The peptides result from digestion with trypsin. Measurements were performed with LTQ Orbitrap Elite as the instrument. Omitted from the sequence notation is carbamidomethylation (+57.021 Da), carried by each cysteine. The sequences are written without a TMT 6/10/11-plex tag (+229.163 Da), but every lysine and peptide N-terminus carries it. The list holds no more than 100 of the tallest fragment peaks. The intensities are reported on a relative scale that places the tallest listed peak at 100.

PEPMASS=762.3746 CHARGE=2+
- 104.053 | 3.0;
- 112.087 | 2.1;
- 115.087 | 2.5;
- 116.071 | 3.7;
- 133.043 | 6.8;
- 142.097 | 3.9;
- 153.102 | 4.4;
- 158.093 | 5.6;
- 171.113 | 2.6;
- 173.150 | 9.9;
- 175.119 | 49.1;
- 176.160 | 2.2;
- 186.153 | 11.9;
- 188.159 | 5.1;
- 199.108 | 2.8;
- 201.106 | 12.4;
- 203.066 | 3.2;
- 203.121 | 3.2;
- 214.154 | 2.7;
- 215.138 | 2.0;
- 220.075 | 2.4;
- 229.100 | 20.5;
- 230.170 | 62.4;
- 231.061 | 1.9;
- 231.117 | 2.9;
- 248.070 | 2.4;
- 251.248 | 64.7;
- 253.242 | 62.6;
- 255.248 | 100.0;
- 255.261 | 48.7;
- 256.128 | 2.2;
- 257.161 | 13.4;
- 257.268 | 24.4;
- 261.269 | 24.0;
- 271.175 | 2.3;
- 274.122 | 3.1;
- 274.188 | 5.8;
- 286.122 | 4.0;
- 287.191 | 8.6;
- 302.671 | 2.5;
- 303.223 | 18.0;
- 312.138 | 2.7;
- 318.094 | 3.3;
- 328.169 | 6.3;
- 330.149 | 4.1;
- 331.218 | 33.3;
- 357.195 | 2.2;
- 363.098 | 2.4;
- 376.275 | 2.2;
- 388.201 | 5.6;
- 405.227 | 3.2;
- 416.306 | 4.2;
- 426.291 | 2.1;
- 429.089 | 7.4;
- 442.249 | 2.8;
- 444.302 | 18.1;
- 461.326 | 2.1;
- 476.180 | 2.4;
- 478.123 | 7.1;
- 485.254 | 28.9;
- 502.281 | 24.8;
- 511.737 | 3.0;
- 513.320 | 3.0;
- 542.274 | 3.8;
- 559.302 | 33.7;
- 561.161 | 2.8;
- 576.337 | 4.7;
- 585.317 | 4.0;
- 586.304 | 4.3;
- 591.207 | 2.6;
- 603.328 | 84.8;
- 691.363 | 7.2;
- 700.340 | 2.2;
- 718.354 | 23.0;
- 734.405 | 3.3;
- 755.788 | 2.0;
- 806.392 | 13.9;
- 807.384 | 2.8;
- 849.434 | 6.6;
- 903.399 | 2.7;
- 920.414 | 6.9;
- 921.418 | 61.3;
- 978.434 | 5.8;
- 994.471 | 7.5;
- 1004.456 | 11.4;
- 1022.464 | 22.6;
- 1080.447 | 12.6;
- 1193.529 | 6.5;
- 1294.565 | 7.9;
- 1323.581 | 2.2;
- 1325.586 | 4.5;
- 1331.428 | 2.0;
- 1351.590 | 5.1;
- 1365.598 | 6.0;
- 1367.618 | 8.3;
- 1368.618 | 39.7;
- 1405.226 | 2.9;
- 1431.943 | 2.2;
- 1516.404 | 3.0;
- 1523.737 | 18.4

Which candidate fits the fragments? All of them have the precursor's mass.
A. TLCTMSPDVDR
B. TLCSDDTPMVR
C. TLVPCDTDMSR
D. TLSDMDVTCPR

B
Matched b and y ions stand at 6 for A, 15 for B, 5 for C and 5 for D.

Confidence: 99%
What each peak is:
104.053,immonium M
112.087,immonium R-NH3
133.043,immonium C(cam)
158.093,y1-NH3
175.119,y1
230.170,intact tag
257.161,y2-NH3
274.188,y2
303.223,a1
312.138,int(TPM-H2O)
318.094,int(SDD)
328.169,int(PMV)
330.149,int(TPM)
331.218,b1
363.098,int(CSD)
388.201,y3-NH3
405.227,y3
416.306,a2
426.291,b2-H2O
444.302,b2
476.180,int(LCSD)
478.123,int(CSDD)
485.254,y4-NH3
502.281,y4
576.337,a3
585.317,y5-H2O
586.304,y5-NH3
603.328,y5
691.363,b4
700.340,y6-H2O
718.354,y6
806.392,b5
920.414,y8
921.418,b6
994.471,a7
1004.456,b7-H2O
1022.464,b7
1080.447,y9
1193.529,y10
1523.737,precursor